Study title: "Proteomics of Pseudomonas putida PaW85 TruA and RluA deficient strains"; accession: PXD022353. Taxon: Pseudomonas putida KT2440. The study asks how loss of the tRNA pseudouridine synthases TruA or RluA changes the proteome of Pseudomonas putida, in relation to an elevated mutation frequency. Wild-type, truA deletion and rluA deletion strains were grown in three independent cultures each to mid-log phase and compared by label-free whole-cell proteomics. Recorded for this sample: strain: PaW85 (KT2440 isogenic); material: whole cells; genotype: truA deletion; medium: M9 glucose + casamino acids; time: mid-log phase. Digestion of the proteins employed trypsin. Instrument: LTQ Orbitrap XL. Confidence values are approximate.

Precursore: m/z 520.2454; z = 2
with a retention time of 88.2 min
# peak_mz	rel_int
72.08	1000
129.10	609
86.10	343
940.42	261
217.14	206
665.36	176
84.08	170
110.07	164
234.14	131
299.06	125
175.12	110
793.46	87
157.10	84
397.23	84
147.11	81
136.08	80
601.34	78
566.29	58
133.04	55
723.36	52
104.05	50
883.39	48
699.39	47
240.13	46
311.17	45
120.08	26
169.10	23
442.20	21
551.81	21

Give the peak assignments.
147.11: y1
234.14: y2
723.36: y6
883.39: y7
442.20: y7(2+)
940.42: y8
157.10: b2
129.10: a2
72.08: immonium V
84.08: immonium K-NH3
86.10: immonium L/I
120.08: immonium F
133.04: immonium C(cam)

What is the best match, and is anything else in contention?
- VGC[Carbamidomethyl]DNFLSK (firm)